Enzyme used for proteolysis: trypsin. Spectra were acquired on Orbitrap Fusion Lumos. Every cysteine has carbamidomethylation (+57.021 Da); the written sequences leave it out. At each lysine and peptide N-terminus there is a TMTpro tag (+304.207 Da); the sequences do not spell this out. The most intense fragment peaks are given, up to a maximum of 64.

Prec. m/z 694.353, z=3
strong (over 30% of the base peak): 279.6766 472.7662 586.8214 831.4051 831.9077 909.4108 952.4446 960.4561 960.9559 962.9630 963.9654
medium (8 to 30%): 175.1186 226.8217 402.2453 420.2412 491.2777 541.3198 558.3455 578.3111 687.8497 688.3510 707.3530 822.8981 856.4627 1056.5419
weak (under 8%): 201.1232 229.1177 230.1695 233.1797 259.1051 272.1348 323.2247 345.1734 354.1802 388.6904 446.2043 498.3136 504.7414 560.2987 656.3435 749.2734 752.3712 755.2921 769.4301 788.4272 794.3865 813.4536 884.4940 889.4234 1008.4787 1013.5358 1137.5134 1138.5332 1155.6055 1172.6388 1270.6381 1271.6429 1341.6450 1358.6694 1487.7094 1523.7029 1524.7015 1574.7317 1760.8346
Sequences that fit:
1. DASESDVEASLDRLNR - 99%
Matched intensity: 59%
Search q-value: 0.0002
Assigned peaks:
ion	m/z
y1	175.1186
int(SL)	201.1232
int(VE)	229.1177
y2-NH3	272.1348
y4++	279.6766
y3	402.2453
b1	420.2412
y8++	472.7662
b2	491.2777
y4-NH3	541.3198
y4	558.3455
b3-H2O	560.2987
b3	578.3111
y10++	586.8214
y5-NH3	656.3435
y12++	687.8497
parent-H2O+++	688.3510
b4	707.3530
y13++	752.3712
y6-NH3	769.4301
b5	794.3865
y15-NH3++	822.8981
y15++	831.4051
y15++ iso1	831.9077
y7-NH3	856.4627
b6	909.4108
b7	1008.4787
y9-NH3	1056.5419
b8	1137.5134
y10-NH3	1155.6055
y10	1172.6388
y11-NH3	1270.6381
y11-NH3 iso1	1271.6429
b12	1523.7029
b12 iso1	1524.7015